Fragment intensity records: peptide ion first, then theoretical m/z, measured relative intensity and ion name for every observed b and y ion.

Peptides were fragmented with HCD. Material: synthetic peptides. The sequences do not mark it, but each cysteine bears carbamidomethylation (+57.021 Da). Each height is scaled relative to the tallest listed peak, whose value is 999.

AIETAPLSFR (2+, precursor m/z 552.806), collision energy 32
175.1190(272) y1
185.1284(739) b2
310.1818(365) y5^2
314.1711(123) b3
322.1874(69) y2
345.7003(30) y6^2
409.2194(116) y3
415.2187(278) b4
486.2558(41) b5
522.3035(72) y4
619.3562(999) y5
690.3933(289) y6
783.4247(25) b8
791.4410(544) y7
920.4836(800) y8
1033.5676(2) y9

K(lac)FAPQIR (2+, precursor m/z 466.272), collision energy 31
175.1190(494) y1
257.1608(25) y4^2
288.2030(146) y2
292.6794(21) y5^2
322.6738(9) b5^2
348.1918(204) b2
416.2616(38) y3
419.2289(300) b3
513.3143(653) y4
516.2817(2) b4
584.3515(999) y5
644.3402(2) b5
731.4199(487) y6

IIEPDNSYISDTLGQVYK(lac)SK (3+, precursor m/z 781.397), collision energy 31
147.1128(236) y1
227.1754(372) b2
234.1448(198) y2
299.1658(41) y4^2
356.2180(176) b3
434.2609(301) y3
441.2400(10) y7^2
497.7820(20) y8^2
597.3243(400) y4
649.3353(12) y11^2
682.3406(67) b6
696.3926(245) y5
769.3727(41) b7
824.4512(136) y6
881.4727(999) y7
932.4360(171) b8
994.5568(112) y8
1045.5200(87) b9
1058.5077(12) y18^2
1095.6045(70) y9
1098.5389(6) b19^2
1210.6313(22) y10
1247.5790(22) b11
1297.6635(86) y11
1348.6267(28) b12
1410.7474(73) y12
1461.7108(5) b13
1518.7322(16) b14
1573.8108(13) y13

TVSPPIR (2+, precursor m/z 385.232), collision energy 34
175.1190(255) y1
201.1234(216) b2
241.6579(109) y4^2
288.1554(21) b3
288.2030(32) y2
385.2558(393) y3
482.3085(323) y4
569.3406(999) y5
668.4090(22) y6

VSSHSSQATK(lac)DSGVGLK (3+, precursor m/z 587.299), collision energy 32
147.1128(175) y1
187.1077(60) b2
260.1969(24) y2
317.2183(68) y3
338.1872(7) y7^2
357.1643(27) b7^2
392.6828(21) b8^2
411.1987(19) b4
416.2867(2) y4
473.3082(37) y5
488.7691(6) y9^2
524.2877(3) y10^2
543.2647(27) b10^2
560.3402(93) y6
585.2627(18) b6
588.3170(999) y11^2
675.3672(164) y7
713.3213(51) b7
743.8784(3) y14^2
784.3584(63) b8
787.3945(7) y15^2
875.4833(128) y8
885.4061(20) b9
976.5309(26) y9
1047.5681(31) y10
1349.6907(8) y13

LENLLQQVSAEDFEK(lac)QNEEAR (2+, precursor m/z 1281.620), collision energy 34
175.1190(205) y1
243.1339(326) b2
246.1561(269) y2
357.1768(999) b3
375.1987(143) y3
470.2609(327) b4
504.2412(102) y4
583.3450(80) b5
618.2842(201) y5
711.4036(55) b6
746.3428(112) y6
839.4622(54) b7
946.4589(367) y7
1075.5015(143) y8
1222.5698(454) y9
1337.5968(196) y10
1466.6394(177) y11
1537.6765(207) y12
1624.7085(729) y13
1723.7770(257) y14
1851.8356(109) y15
1979.8940(44) y16

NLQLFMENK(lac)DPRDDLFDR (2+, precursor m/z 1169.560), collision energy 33
175.1190(999) y1
228.1343(177) b2
290.1459(190) y2
356.1928(633) b3
437.2143(165) y3
469.2769(119) b4
550.2984(406) y4
665.3253(361) y5
780.3522(124) y6
876.4284(165) b7

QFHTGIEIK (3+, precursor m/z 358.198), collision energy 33
147.1128(999) y1
207.1002(12) b3^2
260.1969(258) y2
286.1348(25) b5^2
389.2395(71) y3
399.2294(16) y7^2
413.1932(35) b3
502.3235(33) y4
559.3450(42) y5
571.2623(88) b5
660.3926(29) y6